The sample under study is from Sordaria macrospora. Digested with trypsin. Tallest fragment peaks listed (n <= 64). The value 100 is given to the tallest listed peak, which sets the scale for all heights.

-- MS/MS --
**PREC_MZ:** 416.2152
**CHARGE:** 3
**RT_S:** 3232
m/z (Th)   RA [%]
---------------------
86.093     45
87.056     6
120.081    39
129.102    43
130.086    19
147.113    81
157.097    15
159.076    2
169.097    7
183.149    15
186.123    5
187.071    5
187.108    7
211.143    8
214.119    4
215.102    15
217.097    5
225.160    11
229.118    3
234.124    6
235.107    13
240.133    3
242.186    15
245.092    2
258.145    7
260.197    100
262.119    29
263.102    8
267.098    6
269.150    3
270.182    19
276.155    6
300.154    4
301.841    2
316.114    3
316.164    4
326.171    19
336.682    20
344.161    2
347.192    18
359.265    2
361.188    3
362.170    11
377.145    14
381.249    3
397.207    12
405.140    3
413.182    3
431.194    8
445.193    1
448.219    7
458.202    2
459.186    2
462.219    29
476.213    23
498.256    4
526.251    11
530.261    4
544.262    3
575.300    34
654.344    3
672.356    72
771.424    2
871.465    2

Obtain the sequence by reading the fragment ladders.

Taking the precursor at m/z 416.2152 with its charge of 3+, we get a neutral mass of 1245.624 Da.

y ladder as read from the C-terminus, with water plus a proton (19.018) as the base:
y1 147.113: +128.095 = K
y2 276.155: +129.042 = E
y3 347.192: +71.037 = A
y4 462.219: +115.027 = D
y5 575.300: +113.081 = L/I
y6 672.356: +97.056 = P
y7 771.424: +99.068 = V
From the last y ion to the whole peptide (MH+): 475.21 = an unresolved gap

With a proton (1.007) as the starting point, the b ladder from the N-terminus reads:
b2 215.102: +214.095 = perhaps D + V (order unknown)
b3 362.170: +147.068 = F
b4 476.213: +114.043 = N

Sequence with mass gaps: <214.095>FNVPLDAEK. Each L may be isoleucine.

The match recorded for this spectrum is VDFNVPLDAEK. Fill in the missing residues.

Gap 214.095 -> VD (214.095)
Peptide mass: 1245.624 Da (calculated).

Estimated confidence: 0.99
Marked peaks:
ion	m/z
y_1	147.113
y_6	672.356
y_1-H2O	129.102
imm(F)	120.081
y_5	575.300
y_4	462.219
int FN	262.119
b_4	476.213
y_6++	336.682
int PLD	326.171
y_1-NH3	130.086
y_3	347.192
b_2	215.102
int PL-CO	183.149
int DFN	377.145
int DF-CO	235.107
int PLDA	397.207
int PLDAE	526.251
b_3	362.170
int PL	211.143
int DF	263.102
a_4	448.219
a_2	187.108
y_2-H2O	258.145
int FN-CO	234.124
imm(N)	87.056
y_2	276.155
int DA	187.071
int NV-CO	186.123
int NV	214.119
int LDA	300.154
y_6-H2O	654.344
int FNV	361.188
int LD	229.118
int DAE	316.114
y_7	771.424
int DA-CO	159.076
b_4-NH3	459.186
b_3-H2O	344.161
b_4-H2O	458.202
y_4-NH3	445.193